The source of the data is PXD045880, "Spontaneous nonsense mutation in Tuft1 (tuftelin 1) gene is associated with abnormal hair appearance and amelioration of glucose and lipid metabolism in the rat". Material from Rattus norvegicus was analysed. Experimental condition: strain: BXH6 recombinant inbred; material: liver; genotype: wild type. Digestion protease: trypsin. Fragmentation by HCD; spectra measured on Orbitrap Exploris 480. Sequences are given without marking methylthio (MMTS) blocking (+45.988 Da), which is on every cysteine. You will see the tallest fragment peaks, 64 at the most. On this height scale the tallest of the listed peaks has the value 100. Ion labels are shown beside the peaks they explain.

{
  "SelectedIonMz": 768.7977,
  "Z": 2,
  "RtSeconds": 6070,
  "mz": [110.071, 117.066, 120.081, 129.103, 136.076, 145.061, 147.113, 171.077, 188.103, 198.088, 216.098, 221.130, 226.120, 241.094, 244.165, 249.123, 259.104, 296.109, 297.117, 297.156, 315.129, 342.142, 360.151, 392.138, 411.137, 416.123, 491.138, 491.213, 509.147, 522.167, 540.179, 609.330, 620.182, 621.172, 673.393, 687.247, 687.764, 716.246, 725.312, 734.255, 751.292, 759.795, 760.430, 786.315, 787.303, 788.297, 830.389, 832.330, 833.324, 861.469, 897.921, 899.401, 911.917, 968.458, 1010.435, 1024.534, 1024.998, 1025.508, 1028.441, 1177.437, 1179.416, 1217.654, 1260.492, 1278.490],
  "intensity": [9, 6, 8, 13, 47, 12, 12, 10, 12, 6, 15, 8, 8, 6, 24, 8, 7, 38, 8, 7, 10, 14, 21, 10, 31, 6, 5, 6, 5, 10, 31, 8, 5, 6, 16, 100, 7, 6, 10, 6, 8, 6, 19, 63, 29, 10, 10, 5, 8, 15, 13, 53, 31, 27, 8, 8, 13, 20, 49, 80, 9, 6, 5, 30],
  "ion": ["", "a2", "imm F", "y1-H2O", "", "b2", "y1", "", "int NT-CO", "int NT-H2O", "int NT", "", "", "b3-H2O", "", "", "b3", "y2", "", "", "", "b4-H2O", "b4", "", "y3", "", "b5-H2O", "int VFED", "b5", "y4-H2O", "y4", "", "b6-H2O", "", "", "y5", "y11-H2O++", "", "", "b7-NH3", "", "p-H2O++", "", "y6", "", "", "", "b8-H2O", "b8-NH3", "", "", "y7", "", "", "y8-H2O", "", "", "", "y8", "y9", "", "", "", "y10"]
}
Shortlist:
  GSNTCELVFEDCK [very strong]
Modified residues: only the fixed ones
Chemical formula: C61H97N15O23S4
Calculated monoisotopic mass: 1535.5765 Da
Mass error: +2.9 ppm
Intensity explained: 62%
Bond coverage: 11 of 12
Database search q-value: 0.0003
Protein match: Isovaleryl-CoA dehydrogenase, mitochondrial (Ivd, P12007)
Species: Rattus norvegicus
Measured neutral mass: 1535.581 Da
Residues whose order the peaks leave open: G1-S2